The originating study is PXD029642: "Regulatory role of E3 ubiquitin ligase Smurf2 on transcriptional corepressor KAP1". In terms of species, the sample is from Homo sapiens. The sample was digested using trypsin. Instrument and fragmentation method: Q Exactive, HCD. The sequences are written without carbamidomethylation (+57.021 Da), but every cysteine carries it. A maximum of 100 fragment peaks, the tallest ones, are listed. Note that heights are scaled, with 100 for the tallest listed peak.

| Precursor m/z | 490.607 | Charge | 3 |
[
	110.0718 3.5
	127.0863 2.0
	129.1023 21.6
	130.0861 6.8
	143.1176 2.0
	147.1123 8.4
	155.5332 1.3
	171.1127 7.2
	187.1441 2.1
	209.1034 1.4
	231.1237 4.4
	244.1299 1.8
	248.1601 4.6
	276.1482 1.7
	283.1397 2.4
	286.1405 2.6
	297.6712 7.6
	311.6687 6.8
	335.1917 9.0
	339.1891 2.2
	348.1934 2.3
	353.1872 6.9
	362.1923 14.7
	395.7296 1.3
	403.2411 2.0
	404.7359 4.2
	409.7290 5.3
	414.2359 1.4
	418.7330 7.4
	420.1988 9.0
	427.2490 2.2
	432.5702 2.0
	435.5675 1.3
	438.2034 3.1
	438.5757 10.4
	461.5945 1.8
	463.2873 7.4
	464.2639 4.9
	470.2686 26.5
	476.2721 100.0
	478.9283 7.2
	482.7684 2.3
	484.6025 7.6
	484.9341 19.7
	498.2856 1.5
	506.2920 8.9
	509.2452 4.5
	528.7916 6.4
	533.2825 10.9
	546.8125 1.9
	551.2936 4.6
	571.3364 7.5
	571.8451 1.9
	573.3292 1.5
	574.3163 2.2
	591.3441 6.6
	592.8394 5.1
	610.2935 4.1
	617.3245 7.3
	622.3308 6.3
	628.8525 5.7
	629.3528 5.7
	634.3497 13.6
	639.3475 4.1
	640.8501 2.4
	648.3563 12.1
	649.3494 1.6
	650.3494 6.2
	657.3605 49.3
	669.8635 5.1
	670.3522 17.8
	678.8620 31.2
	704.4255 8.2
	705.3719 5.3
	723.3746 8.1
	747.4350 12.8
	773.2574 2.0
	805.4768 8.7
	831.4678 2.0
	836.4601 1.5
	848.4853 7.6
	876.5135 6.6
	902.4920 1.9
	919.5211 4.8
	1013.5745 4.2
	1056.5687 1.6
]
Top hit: LGDKHATLQK(carb)STK
Est. probability: 0.90
Other contenders: none found
Modified residues: carbamylation on K10 | Elemental formula: C62H108N20O21 | Theoretical neutral mass: 1468.7998 Da | Explained intensity: 47% | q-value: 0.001 | Source protein: Transcription intermediary factor 1-beta (TRIM28, Q13263) | Location: 263-275
Fragment assignments: 147.1123 -> y1; 248.1601 -> y2; 335.1917 -> y3; 506.2920 -> y4; 634.3497 -> y5; 747.4350 -> y6; 848.4853 -> y7; 919.5211 -> y8; 1056.5687 -> y9; 528.7916 -> y9 2+; 592.8394 -> y10 2+; 650.3494 -> y11 2+; 678.8620 -> y12 2+; 171.1127 -> b2; 286.1405 -> b3; 414.2359 -> b4; 551.2936 -> b5; 276.1482 -> b5 2+; 622.3308 -> b6; 311.6687 -> b6 2+; 723.3746 -> b7; 362.1923 -> b7 2+; 836.4601 -> b8; 418.7330 -> b8 2+; 482.7684 -> b9 2+; 129.1023 -> y1-H2O; 130.0861 -> y1-NH3; 617.3245 -> y5-NH3; 902.4920 -> y8-NH3; 669.8635 -> y12-H2O 2+; 670.3522 -> y12-NH3 2+; 533.2825 -> b5-H2O; 705.3719 -> b7-H2O; 353.1872 -> b7-H2O 2+; 409.7290 -> b8-H2O 2+; 143.1176 -> a2; 484.6025 -> parent-H2O 3+; 484.9341 -> parent-NH3 3+; 209.1034 -> internal-HA; 244.1299 -> internal-DK; 110.0718 -> imm(H)